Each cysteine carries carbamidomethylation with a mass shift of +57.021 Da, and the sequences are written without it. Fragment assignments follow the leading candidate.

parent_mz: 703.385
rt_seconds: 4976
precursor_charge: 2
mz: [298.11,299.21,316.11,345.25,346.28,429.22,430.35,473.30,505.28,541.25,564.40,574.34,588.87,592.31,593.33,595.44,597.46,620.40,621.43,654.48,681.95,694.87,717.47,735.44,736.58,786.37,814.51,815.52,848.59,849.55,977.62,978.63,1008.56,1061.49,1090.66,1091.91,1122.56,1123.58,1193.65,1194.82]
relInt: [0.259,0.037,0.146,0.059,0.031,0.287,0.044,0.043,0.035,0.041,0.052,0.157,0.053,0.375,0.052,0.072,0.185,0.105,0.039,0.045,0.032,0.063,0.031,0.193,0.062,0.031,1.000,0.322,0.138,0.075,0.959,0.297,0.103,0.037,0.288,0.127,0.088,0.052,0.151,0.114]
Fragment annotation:
298.11: b3-H2O
316.11: b3
429.22: b4
430.35: b4 13C
564.40: a5
574.34: b5-H2O
592.31: b5
593.33: b5 13C
595.44: y11 2+
717.47: y7
814.51: y8
815.52: y8 13C
977.62: y9
978.63: y9 13C
1090.66: y10
Best candidate: DTVIYPGTIIEGK
Confidence in the match: highly likely, 90%
PTMs: none; Formula: C64H104N14O21; Theoretical neutral mass: 1404.7500 Da; Backbone bonds with an ion: 5 of 12; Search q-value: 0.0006; From protein: Bifunctional protein GlmU (glmU, A0A7V9ZA05); Species: Thermaerobacillus caldiproteolyticus; Measured neutral mass: 1404.755 Da

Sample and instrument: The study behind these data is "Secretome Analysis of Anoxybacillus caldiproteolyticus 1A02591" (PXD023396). Taxon: Thermaerobacillus caldiproteolyticus. The sample: strain: 1A02591; material: culture supernatant (secretome); medium: casein medium (0.3% casein, 0.2% yeast extract, artificial seawater, pH 7.5); time: 12 h growth at 55°C; extract: TCA/acetone precipitated proteins, trypsin digest; genome: JAEILW000000000. The protease here was trypsin. MS/MS on LTQ Orbitrap Elite, fragmentation by CID. Expect fragment mass errors of up to 0.5 m/z.